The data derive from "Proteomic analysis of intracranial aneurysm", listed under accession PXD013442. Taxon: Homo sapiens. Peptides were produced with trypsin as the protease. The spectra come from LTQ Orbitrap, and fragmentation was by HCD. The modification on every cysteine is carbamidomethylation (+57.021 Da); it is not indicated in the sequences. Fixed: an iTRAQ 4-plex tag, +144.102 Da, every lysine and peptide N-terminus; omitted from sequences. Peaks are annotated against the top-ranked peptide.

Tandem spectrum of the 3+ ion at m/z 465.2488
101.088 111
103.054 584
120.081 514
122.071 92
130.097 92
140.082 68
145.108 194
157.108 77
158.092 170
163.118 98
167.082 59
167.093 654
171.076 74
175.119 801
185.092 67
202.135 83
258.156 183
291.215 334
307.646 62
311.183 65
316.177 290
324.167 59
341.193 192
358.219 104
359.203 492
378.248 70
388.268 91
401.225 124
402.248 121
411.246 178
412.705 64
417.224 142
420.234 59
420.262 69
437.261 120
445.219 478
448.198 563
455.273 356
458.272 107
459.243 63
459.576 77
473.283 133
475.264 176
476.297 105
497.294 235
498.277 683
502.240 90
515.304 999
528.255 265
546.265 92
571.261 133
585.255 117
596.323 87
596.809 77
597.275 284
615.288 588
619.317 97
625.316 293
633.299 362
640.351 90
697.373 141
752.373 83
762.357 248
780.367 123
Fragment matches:
m/z 175.119: y1 +R
m/z 515.304: y4 +PSR
m/z 258.156: y4 2+
m/z 475.264: y8 2+
m/z 596.809: y10 2+ +NE
m/z 316.177: b2 +GN
m/z 445.219: b3 +E
m/z 546.265: b4 +T
m/z 633.299: b5 +S
m/z 780.367: b6 +F
m/z 157.108: y1-H2O
m/z 158.092: y1-NH3
m/z 401.225: y3-NH3
m/z 497.294: y4-H2O
m/z 498.277: y4-NH3
m/z 528.255: b4-H2O
m/z 615.288: b5-H2O
m/z 762.357: b6-H2O
m/z 417.224: a3
m/z 752.373: a6
m/z 459.243: precursor-H2O 3+
m/z 459.576: precursor-NH3 3+
m/z 697.373: precursor 2+
m/z 167.082: internal-PS-H2O
m/z 185.092: internal-PS
m/z 341.193: internal-PSR
m/z 120.081: immonium F
m/z 145.108: whole tag
Potential peptides:
1. GNETSFVPSRR | 0.99
Molecular formula: C56[13C]3H96N19[15N]O19
Precursor mass error: +1.0 ppm
Explained intensity: 55%
Bond coverage: 8 of 10
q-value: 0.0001
Organism: Homo sapiens
Order taken from the database: P8-R10